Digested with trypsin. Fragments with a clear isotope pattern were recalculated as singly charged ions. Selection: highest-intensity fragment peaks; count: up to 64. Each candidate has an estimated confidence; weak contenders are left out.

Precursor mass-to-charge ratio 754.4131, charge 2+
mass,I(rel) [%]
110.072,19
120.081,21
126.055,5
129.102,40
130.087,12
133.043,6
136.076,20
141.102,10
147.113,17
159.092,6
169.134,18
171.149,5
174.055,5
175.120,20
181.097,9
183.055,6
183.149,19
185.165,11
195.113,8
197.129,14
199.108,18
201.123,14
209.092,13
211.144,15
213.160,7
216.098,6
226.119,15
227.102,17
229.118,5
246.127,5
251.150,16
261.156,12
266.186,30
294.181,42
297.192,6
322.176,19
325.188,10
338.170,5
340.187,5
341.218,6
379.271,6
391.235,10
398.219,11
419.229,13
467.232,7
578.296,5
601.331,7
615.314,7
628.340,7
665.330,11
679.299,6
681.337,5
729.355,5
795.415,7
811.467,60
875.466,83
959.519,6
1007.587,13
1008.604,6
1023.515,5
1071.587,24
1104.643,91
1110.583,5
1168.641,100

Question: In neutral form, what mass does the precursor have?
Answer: In daltons, 1506.812, from (m/z − 1.00728) × 2.

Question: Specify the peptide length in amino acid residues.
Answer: Length: 14 residues.

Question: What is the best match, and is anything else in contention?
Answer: EPLPPVPLSGM[+15.9949]LNK [very high]

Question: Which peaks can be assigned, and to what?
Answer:
y1-H2O: 129.102
y1-NH3: 130.087
y1: 147.113
a2: 199.108
b2-H2O: 209.092
b2: 227.102
y2: 261.156
int(PPV): 294.181
b3-H2O: 322.176
b3: 340.187
int(PPVP): 391.235
b4-H2O: 419.229
y5: 578.296
y6-CH4SO: 601.331
int(PLSGM[+15.9949]L): 615.314
y6: 665.330
y8-CH4SO: 811.467
y8: 875.466
y10-CH4SO: 1007.587
y10: 1071.587
y11-CH4SO: 1104.643
y11: 1168.641